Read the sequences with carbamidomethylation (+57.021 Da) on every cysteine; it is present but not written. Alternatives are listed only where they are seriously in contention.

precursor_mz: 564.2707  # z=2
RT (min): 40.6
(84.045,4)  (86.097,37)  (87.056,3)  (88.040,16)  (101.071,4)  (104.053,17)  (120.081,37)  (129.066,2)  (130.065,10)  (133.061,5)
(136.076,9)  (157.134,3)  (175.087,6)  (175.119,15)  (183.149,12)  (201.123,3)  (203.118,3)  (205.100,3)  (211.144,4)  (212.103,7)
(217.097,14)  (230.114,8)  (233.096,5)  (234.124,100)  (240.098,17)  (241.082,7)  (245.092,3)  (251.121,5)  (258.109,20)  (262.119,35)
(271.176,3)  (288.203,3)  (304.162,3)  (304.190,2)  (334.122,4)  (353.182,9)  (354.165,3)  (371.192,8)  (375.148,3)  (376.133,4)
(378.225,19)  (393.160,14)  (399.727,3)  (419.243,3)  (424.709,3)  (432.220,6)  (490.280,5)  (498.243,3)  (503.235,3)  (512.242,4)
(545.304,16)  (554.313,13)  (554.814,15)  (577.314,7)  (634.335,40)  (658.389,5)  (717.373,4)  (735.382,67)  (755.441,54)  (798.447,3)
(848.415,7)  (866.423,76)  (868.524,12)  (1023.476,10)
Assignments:
  175.119 y1
  288.203 y2
  419.243 y3
  490.280 y4
  577.314 y5
  634.335 y6
  735.382 y7
  866.423 y8
  262.119 b2
  393.160 b3
  271.176 y2-NH3
  717.373 y7-H2O
  848.415 y8-H2O
  424.709 y8-H2O^2
  498.243 y9-H2O^2
  245.092 b2-NH3
  375.148 b3-H2O
  376.133 b3-NH3
  87.056 a1
  234.124 a2
  205.100 int. MT-CO
  233.096 int. MT
  86.097 imm L/I
  104.053 imm M
  120.081 imm F
First choice: NFMTGSAMLR (confidence 0.99)
Molecular formula: C47H78N14O14S2; Calculated monoisotopic mass: 1126.5263 Da; Precursor error: +0.5 ppm; Matched intensity: 59%; Bond coverage: 8 of 9; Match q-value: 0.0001; Protein match: oligopeptidase A (prlC, P74571); Protein positions: 567-576; Observed mass: 1126.527 Da; Residues the ladder does not order: N1-F2
Probable second peptide in the scan: QELPILQER (2+, m/z 563.32): b2 258.109, y2 304.162, b3 371.192, y3 432.220, y4 545.304, y5 658.389, y6 755.441, y7 868.524

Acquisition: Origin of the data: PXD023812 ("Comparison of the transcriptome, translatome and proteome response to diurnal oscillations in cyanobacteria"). The sample originates from Synechocystis sp. PCC 6803 substr. GT-I. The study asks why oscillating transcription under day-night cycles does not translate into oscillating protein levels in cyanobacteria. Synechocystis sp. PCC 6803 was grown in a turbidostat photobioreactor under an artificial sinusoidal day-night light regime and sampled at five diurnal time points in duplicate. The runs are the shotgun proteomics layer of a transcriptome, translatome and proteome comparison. Conditions of this sample: strain: PCC 6803 substrain GT-I; material: cells; medium: BG-11; setting: turbidostat photobioreactor, artificial day-night light regime, 7% CO2. Proteolysis was carried out with trypsin. The instrument in this experiment was Q Exactive HF; ions were fragmented by HCD.